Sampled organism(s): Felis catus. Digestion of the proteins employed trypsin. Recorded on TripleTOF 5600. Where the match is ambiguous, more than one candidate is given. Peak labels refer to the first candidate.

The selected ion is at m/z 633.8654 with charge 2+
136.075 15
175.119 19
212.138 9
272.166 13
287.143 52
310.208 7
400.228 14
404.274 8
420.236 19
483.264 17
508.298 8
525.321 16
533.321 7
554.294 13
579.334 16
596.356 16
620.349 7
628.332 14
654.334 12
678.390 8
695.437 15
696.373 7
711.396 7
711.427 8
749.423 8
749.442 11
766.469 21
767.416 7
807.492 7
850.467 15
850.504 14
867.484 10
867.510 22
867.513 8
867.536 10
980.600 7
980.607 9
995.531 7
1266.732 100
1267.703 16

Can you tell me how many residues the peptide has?
Residue count: 11.

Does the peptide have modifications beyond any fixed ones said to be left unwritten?
Yes, the peptide has acetylation on the N-terminus.

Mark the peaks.
* 175.12 = y1
* 287.14 = b2
* 400.23 = b3
* 483.26 = b4-H2O
* 508.30 = y4-NH3
* 525.32 = y4
* 554.29 = b5-H2O
* 579.33 = y5-NH3
* 596.36 = y5
* 695.44 = y6
* 749.44 = y7-NH3
* 766.47 = y7
* 850.50 = y8-NH3
* 867.51 = y8
* 980.60 = y9
* 1266.73 = precursor

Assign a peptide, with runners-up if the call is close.
  [+42.0106]-MLLTAVAPRPR (prob. 99%)